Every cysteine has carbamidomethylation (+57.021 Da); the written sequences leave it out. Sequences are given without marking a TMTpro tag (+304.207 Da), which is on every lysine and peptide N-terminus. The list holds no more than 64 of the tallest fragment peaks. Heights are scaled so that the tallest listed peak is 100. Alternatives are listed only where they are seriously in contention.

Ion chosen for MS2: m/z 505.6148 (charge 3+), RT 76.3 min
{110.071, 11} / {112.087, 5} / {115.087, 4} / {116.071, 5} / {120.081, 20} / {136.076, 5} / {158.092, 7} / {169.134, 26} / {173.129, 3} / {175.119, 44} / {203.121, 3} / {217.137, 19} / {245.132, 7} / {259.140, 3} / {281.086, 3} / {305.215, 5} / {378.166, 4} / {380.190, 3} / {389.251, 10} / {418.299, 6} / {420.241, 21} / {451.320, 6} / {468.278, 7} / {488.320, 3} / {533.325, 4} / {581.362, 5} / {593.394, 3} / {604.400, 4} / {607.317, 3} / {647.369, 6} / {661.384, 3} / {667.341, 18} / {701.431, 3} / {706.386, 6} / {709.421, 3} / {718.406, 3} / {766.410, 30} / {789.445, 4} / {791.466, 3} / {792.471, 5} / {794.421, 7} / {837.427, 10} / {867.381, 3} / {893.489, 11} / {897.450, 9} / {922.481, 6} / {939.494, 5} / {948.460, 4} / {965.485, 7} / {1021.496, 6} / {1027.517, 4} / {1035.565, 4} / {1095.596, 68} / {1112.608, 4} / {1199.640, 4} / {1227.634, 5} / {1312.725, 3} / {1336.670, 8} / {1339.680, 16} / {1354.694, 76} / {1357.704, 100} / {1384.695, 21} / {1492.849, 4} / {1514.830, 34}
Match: no peptide assigned

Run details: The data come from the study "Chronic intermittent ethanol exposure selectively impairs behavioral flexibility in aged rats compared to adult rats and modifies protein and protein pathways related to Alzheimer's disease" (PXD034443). The sample was prepared from Rattus norvegicus. Sample details: material: hippocampus; time: aged (70 weeks old at start); tmt mix: ethanol gavage and water gavage rats; fraction: 7. Digestion: trypsin. Tandem mass spectra were obtained on Q Exactive HF.